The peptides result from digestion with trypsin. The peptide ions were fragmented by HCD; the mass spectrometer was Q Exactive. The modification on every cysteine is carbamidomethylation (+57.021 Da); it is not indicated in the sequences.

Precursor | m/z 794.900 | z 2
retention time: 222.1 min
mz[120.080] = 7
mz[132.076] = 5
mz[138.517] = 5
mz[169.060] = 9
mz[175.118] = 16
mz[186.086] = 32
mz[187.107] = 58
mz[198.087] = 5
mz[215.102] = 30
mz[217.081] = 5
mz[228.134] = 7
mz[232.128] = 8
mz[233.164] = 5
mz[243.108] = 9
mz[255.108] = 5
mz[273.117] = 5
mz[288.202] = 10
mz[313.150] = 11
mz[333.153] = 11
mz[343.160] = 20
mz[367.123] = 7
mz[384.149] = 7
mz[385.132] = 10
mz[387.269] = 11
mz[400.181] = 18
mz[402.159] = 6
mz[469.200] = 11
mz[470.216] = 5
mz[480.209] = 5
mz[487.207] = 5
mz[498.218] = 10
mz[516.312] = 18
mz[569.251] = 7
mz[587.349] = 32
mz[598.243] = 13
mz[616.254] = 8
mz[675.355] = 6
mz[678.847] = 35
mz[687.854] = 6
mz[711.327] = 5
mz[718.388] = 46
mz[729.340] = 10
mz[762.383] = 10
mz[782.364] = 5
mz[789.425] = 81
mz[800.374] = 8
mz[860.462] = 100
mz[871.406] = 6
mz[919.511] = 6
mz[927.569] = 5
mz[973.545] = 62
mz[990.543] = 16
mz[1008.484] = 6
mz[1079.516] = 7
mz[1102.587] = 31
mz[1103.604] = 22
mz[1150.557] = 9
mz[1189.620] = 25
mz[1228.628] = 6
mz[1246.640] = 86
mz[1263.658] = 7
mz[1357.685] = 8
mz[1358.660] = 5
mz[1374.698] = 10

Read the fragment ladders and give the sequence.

The neutral mass of the precursor (m/z 794.900, 2+) is 1587.785 Da.

y series, read from the C-terminus, beginning at water plus a proton (19.018):
y1 175.118: +156.100 = R
y2 288.202: +113.084 = L/I
y3 387.269: +99.067 = V
y4 516.312: +129.043 = E
y5 587.349: +71.037 = A
y6 718.388: +131.039 = M
y7 789.425: +71.037 = A
y8 860.462: +71.037 = A
y9 973.545: +113.083 = L/I
y10 1102.587: +129.042 = E
y11 1189.620: +87.033 = S
y12 1246.640: +57.020 = G
y13 1374.698: +128.058 = Q
Step from the last y ion to MH+: 214.09 = a mass that would fit D + V

b series, read from the N-terminus, beginning at a proton (1.007):
b2 215.102: +214.095 = a mass that would fit D + V
b3 343.160: +128.058 = Q
b4 400.181: +57.021 = G
b5 487.207: +87.026 = S
b6 616.254: +129.047 = E
b7 729.340: +113.086 = L/I
b8 800.374: +71.034 = A
b9 871.406: +71.032 = A

These singly charged ions give only part of the sequence: [214.095 Da]QGSELAAMAEVLR. Read L as L or I.

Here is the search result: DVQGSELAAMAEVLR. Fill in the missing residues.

214.095 Da is DV, whose residues add up to 214.095.
Its calculated mass is 1587.793 Da, and the precursor gives 1587.785.

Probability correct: 99%
Peak assignments: y1 = 175.118; int QG = 186.086; a2 = 187.107; b2 = 215.102; int SE = 217.081; int VQ = 228.134; int QGS-H2O = 255.108; int QGS = 273.117; y2 = 288.202; b3 = 343.160; y3 = 387.269; b4 = 400.181; int QGSE = 402.159; b5-H2O = 469.200; b5 = 487.207; y4 = 516.312; y5 = 587.349; b6-H2O = 598.243; b6 = 616.254; y13-H2O^2+ = 678.847; y13^2+ = 687.854; b7-H2O = 711.327; y6 = 718.388; b7 = 729.340; b8-H2O = 782.364; y7 = 789.425; b8 = 800.374; y8 = 860.462; b9 = 871.406; y9 = 973.545; y10 = 1102.587; y11 = 1189.620; y12-H2O = 1228.628; y12 = 1246.640; y13 = 1374.698